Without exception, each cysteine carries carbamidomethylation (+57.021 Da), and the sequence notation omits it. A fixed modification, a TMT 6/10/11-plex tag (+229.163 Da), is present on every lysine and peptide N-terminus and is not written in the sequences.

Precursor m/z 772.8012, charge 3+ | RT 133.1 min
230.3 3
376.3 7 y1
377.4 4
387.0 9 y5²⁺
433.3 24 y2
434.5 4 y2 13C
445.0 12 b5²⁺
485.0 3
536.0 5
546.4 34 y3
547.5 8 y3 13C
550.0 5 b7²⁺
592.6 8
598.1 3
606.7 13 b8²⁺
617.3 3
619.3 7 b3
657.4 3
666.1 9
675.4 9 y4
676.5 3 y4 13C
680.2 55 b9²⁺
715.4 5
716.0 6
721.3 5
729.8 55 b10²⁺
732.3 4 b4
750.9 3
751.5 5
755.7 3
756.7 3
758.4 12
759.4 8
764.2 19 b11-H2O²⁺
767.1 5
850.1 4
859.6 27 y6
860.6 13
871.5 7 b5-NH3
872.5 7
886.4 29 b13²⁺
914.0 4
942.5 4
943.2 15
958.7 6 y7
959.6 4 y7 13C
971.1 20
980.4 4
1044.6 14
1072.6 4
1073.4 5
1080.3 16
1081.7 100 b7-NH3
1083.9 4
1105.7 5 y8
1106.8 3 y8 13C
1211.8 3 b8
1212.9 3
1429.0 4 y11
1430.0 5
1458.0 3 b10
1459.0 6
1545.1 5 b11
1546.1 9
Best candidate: FNQLRPIIFVSPELGK
Confidence in the match: 99%
Share of listed intensity explained: 67%
Cleavages seen: 12 of 15
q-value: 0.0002
Source protein: Glycosyl group 1 family protein (PAPYR_8754, A0ABQ8UA14)
Location: 2091-2106
Precursor neutral mass: 2315.382 Da
Order not shown by the fragments: F1-Q3, P6-I7

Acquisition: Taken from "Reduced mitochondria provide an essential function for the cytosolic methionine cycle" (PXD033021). The specimen is from Paratrimastix pyriformis. Conditions of this sample: material: cells; tmt channels: differential centrifugation subcellular fractions (LOPIT). Digest: trypsin. The mass spectrometer used was Orbitrap Fusion, with CID as the fragmentation method. Fragment m/z values are accurate only to about 0.5.